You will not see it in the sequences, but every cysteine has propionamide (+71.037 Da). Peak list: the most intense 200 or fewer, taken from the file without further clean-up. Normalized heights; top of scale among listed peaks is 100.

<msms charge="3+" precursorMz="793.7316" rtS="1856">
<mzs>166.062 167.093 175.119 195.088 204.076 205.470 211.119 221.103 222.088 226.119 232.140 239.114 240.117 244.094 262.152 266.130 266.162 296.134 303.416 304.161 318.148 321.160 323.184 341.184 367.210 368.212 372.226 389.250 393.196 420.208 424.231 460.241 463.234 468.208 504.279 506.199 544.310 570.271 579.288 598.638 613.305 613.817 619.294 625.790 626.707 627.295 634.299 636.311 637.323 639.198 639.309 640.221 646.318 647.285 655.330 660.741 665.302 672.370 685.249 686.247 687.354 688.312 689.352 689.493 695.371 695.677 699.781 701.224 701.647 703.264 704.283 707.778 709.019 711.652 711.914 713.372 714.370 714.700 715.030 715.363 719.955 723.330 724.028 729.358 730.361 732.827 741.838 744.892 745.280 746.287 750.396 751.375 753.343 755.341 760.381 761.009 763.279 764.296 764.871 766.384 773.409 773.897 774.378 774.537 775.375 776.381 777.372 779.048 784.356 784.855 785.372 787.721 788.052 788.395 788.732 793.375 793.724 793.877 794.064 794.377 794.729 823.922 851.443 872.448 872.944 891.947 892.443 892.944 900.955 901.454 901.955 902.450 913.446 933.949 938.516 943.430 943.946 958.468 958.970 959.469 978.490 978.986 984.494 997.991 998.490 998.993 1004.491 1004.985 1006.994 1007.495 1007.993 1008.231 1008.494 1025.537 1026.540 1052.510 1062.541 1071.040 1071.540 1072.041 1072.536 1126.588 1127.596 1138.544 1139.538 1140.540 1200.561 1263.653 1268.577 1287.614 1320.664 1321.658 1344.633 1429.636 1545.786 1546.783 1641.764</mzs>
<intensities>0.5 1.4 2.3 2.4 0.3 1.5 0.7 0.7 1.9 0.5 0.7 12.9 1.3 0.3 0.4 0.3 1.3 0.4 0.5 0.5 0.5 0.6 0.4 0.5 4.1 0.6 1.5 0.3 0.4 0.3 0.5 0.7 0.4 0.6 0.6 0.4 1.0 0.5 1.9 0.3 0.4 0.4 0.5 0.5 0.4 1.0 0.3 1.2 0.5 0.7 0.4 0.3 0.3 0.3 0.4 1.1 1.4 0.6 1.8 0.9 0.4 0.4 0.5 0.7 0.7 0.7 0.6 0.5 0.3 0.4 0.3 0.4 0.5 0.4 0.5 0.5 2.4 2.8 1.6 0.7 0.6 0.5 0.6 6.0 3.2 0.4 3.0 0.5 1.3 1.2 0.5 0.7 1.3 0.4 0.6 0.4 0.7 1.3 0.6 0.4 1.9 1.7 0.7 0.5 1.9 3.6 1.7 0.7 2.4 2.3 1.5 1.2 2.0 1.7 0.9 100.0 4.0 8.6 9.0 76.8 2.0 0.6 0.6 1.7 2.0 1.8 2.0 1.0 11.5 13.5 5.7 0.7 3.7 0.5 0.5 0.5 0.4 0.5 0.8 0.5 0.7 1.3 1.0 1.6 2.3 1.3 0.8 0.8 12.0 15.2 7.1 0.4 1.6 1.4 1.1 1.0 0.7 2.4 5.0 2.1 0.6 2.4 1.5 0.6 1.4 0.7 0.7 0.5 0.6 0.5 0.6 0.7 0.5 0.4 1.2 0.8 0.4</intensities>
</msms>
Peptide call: unidentified
Measured neutral mass: 2378.173 Da

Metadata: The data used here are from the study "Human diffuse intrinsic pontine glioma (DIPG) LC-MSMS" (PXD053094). Material from Homo sapiens was analysed. Experimental condition: material: anti-Flag immunoprecipitate from whole-cell lysate; extract: Flag affinity pull-down, SDS-PAGE gel bands. The sample was digested using trypsin. The peptide ions were fragmented by HCD; the mass spectrometer was Q Exactive HF.